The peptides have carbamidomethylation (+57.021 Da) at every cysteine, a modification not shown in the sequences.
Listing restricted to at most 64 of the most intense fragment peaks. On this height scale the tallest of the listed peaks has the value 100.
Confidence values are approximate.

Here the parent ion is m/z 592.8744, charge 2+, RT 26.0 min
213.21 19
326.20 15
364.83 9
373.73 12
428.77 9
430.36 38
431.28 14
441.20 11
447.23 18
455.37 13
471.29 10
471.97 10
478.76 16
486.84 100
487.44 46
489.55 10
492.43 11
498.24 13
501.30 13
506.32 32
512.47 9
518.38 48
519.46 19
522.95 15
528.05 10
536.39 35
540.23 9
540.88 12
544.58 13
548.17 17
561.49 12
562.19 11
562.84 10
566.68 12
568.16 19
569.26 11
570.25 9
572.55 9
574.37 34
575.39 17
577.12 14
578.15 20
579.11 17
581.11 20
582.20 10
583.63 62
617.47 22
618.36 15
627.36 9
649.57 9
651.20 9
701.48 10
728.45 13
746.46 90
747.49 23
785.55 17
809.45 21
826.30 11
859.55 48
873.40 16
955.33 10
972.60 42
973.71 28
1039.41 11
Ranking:
1) IVLIEVSQRK | 99%
Mods: none
Molecular formula: C53H97N15O15
Theoretical neutral mass: 1183.7289 Da
Mass error: +4.5 ppm
Share of listed intensity explained: 50%
Protein's organism: Trypanosoma brucei
Precursor neutral mass: 1183.734 Da
Order not fixed by the main ion series: Q8-K10
Matched peaks: 213.21 (b2), 326.20 (b3), 373.73 (y6^2+), 430.36 (y7^2+), 431.28 (y3), 486.84 (y8^2+), 501.30 (y4-NH3), 518.38 (y4), 519.46 (y4 13C), 536.39 (y9^2+), 583.63 (precursor-H2O^2+), 617.47 (y5), 649.57 (b6-H2O), 728.45 (y6-H2O), 746.46 (y6), 747.49 (y6 13C), 859.55 (y7), 972.60 (y8), 973.71 (y8 13C)

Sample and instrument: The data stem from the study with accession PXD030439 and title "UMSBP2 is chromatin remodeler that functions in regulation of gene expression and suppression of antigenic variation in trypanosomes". Sample: Trypanosoma brucei. Sample conditions: material: cell lysate; treatment: affinity pull-down with TbUMSBP2 bait; extract: high-salt eluate, SDS-PAGE gel band, tryptic digest. Cleavage enzyme: trypsin. Recorded with CID fragmentation (instrument: LTQ Orbitrap). Fragments were measured at unit resolution, so match them within 0.5 m/z.